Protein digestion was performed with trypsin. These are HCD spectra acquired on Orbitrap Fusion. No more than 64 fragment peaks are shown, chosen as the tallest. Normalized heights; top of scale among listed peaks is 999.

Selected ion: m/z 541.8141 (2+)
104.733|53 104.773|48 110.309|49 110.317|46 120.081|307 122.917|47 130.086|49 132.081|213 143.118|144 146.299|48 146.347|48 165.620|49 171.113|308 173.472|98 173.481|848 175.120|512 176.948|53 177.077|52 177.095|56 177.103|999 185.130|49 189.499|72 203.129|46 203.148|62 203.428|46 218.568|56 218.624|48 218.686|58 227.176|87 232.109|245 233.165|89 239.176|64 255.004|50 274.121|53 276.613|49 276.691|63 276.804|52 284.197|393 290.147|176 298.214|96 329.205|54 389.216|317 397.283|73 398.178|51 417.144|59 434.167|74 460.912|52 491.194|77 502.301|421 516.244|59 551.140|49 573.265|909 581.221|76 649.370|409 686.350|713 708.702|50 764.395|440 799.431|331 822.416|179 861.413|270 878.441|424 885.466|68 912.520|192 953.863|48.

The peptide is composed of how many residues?
10 residues long.

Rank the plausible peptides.
VALLLGPEDR [high]

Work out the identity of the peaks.
a2+ (143.118), b2+ (171.113), y1+ (175.120), b3+ (284.197), y2+ (290.147), internal-ALL (298.214), b4+ (397.283), y4+ (516.244), y5+ (573.265), y6+ (686.350), y7+ (799.431), y8+ (912.520)

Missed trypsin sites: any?
Missed cleavages: none.